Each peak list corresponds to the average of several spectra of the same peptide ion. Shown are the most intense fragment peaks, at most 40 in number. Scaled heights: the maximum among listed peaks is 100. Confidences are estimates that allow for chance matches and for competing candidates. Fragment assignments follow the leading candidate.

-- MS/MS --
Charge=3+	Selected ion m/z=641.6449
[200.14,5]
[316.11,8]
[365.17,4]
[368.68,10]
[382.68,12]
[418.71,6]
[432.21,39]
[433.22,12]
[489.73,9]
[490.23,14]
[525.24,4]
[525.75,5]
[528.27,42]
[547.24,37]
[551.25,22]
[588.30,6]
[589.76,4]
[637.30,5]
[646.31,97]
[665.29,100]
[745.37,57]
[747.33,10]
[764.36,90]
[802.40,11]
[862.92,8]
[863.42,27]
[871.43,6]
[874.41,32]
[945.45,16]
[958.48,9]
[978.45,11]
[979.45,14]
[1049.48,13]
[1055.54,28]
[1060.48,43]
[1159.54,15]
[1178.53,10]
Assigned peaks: 665.29 -> b7, 646.31 -> y6, 764.36 -> b8, 745.37 -> y7, 1060.48 -> y10, 432.21 -> y4, 547.24 -> y5, 874.41 -> y8, 863.42 -> b9, 551.25 -> b6, 945.45 -> y9, 1159.54 -> y11, 1049.48 -> b11, 433.22 -> y4 isotope, 382.68 -> b8++, 978.45 -> b10, 747.33 -> b8-NH3, 1178.53 -> b12, 489.73 -> b10++, 316.11 -> internal DAE, 637.30 -> a7, 525.75 -> b11++ isotope, 525.24 -> b11++, 589.76 -> b12++
Best hit: HGLGADNVVDAEVVDAEGR
ID confidence: 0.99
Modified residues: none | Calculated mass: 1921.9130 Da | Bond coverage: 10 of 18 | Order not fixed by the main ion series: H1-D6, A16-R19

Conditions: The specimen is from Zea mays. The data were collected using CID fragmentation.